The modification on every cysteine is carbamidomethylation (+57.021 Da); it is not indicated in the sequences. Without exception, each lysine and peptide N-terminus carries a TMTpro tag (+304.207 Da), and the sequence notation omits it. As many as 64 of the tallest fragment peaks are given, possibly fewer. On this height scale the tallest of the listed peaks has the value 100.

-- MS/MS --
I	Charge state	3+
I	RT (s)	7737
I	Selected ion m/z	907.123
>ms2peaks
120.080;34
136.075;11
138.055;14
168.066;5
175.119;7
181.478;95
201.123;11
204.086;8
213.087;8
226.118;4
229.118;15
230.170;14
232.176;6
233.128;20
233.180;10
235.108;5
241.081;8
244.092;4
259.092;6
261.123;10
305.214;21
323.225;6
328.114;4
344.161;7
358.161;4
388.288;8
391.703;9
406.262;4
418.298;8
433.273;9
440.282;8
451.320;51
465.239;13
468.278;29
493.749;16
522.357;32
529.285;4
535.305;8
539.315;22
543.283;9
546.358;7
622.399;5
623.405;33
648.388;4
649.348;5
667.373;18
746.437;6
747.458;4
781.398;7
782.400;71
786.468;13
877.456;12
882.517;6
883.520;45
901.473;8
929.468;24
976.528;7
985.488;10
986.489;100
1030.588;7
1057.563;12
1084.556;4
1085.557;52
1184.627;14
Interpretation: YAQDFGVVEESCFPYTAK - high, 99%
Chemical formula: C112[13C]14H185N23[15N]4O37S
Intensity explained: 66%
Bonds covered: 14 of 17
Protein match: Dipeptidyl peptidase 1 (Ctsc, P97821)
Residues: 309-326
Taxon: Mus musculus
Observed mass: 2718.347 Da
Order not fixed by the main ion series: E9-C12
Labelled peaks: imm(F) at 120.080, imm(Y) at 136.075, int(VE-CO) at 201.123, int(VE) at 229.118, int(PY-CO) at 233.128, int(EE-H2O) at 241.081, int(QD) at 244.092, int(EE) at 259.092, int(PY) at 261.123, tag ion at 305.214, int(VEE) at 358.161, a1+ at 440.282, y1+ at 451.320, b1+ at 468.278, y2+ at 522.357, b2+ at 539.315, y3+ at 623.405, b3+ at 667.373, b4+ at 782.400, y4+ at 786.468, y5+ at 883.520, a5+ at 901.473, b5+ at 929.468, b6+ at 986.489, y6+ at 1030.588, a7+ at 1057.563, b7+ at 1085.557, b8+ at 1184.627

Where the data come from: The study's record names Homo sapiens and Mus musculus. Urea lysis, reduction and alkylation, methanol-chloroform precipitation, Lys-C/trypsin digestion, TMTpro 16-plex labelling, high-pH reverse-phase fractionation into 20 pooled fractions, LC-MS/MS on an Orbitrap Eclipse. The sample: run type: fraction series; material: hippocampus; tmt channels: wild type and Crbn knockout mice (4 each); fraction: 7. enzyme=trypsin. Mass spectrometer: Orbitrap Eclipse. Fragmentation method: HCD.